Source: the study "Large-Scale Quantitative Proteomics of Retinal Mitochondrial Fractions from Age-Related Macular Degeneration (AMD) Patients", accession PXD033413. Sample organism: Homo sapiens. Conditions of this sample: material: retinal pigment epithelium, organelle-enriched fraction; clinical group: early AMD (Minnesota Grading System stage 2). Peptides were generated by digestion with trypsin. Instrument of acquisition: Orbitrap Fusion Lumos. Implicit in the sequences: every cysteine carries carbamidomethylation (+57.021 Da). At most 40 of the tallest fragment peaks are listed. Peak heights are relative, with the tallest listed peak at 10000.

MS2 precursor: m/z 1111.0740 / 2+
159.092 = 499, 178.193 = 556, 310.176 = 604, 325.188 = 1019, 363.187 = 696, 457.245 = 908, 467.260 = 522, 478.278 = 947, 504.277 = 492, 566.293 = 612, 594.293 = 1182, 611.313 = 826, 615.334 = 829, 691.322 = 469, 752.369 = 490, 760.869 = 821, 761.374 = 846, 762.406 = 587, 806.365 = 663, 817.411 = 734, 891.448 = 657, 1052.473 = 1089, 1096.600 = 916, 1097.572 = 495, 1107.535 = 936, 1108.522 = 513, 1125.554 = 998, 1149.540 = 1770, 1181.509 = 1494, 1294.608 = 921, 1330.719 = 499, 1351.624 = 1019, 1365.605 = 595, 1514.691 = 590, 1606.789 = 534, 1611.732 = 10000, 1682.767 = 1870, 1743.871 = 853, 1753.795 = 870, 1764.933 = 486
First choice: AAVVHHFESFPAGSTLIFYK (highly likely, 90%)
Mods: none
Elemental formula: C107H153N25O27
Error: -1.5 ppm
Intensity explained: 29%
Cleavages seen: 7 of 19
From protein: Torsin-1A-interacting protein 2 (TOR1AIP2, Q8NFQ8)
Protein positions: 361-380
Protein's organism: Homo sapiens
Residues the ladder does not order: A1-H5, S9-F10, P11-I17, Y19-K20
Fragment annotation:
- y2, 310.176
- y3, 457.245
- y10, 1096.600
- y12, 1330.719
- y14, 1606.789
- y15, 1743.871
- b5, 478.278
- b6, 615.334
- b7, 762.406
- b8, 891.448
- b10, 1125.554
- b17, 1764.933
- b10-H2O, 1107.535
- b15-H2O++, 760.869
- b16-H2O++, 817.411
- b15-H2O++ isotope, 761.374
Probable co-eluting peptide: GSPLNAAPYGIESMSQDTEVR, 2+, precursor 1111.52. Ions: y4 504.277, b7 611.313, y9 1052.473, y10 1181.509, y12 1351.624, y13 1514.691, y14 1611.732, y15 1682.767